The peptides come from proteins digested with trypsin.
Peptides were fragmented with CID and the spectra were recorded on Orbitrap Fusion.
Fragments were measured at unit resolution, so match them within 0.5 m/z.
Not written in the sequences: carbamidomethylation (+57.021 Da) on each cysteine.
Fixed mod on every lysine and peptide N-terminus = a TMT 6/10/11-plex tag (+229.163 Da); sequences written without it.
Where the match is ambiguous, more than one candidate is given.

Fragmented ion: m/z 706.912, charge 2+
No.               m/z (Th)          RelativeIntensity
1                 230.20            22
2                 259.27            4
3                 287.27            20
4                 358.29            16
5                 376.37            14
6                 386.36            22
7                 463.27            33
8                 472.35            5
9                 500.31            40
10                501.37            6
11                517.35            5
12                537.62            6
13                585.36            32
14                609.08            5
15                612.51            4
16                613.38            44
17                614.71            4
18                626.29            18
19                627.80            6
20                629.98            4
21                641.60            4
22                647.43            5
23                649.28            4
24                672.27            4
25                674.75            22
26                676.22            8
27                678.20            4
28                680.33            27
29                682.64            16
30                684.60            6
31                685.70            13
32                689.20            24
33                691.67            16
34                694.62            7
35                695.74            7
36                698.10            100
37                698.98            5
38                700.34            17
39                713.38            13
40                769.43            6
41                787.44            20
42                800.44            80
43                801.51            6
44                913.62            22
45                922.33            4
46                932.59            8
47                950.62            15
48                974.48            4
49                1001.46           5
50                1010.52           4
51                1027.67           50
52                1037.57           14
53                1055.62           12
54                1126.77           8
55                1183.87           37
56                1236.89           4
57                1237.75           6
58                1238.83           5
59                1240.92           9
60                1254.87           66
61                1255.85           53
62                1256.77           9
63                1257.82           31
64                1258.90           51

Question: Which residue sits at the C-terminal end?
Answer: K, lysine.

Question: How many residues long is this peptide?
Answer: It contains 9 residues.

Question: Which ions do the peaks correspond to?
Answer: 259.27 a1 | 287.27 b1 | 358.29 a2 or y1-H2O | 376.37 y1 | 386.36 b2 | 463.27 y2 | 472.35 a3 | 500.31 b3 | 501.37 b3 isotope | 613.38 b4 | 626.29 y3 | 698.10 precursor-H2O++ | 700.34 b5 | 713.38 y4 | 769.43 b6-H2O | 787.44 b6 | 800.44 y5 | 801.51 y5 isotope | 913.62 y6 | 932.59 b7-H2O | 950.62 b7 | 1010.52 y7-NH3 | 1027.67 y7 | 1037.57 b8 | 1126.77 y8

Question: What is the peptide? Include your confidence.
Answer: {"GVNISSYSK": 0.99}